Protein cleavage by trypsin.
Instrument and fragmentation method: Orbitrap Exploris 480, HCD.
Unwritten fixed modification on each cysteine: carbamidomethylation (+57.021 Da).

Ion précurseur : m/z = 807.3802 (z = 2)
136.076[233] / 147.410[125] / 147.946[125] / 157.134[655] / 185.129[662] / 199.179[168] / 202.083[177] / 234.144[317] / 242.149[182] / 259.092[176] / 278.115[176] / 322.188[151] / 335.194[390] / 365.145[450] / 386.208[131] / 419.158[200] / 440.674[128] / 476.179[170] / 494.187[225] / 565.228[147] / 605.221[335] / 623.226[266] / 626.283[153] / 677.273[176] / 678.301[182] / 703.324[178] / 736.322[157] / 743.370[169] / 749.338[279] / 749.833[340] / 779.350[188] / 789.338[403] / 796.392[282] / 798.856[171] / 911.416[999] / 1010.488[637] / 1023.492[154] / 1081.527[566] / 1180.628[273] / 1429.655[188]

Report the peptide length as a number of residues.
16 residues long.

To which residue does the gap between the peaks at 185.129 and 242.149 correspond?
A gap of 57.020 fits glycine (G), residue mass 57.021.

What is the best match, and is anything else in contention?
ALGSGM[Oxidation]AVDCSTLTSK
Assignment confidence: near certain

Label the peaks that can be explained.
y2 at 234.144, y3 at 335.194, y7 at 796.392, y8 at 911.416, y9 at 1010.488, y10 at 1081.527, y14 at 1429.655, b2 at 185.129, b3 at 242.149, b5 at 386.208, y13-NH3(2+) at 678.301, a2 at 157.134, internal-GSG at 202.083

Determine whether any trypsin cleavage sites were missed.
None.

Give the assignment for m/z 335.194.
Identity of m/z 335.194: y3 - the last 3 residues (TSK), charge 1+.

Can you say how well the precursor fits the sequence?
Theory gives m/z 807.3791; the error is then +1.4 ppm.

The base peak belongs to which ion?
The peak at m/z 911.416 comes from y8, that is, the last 8 residues (DCSTLTSK), charge 1+.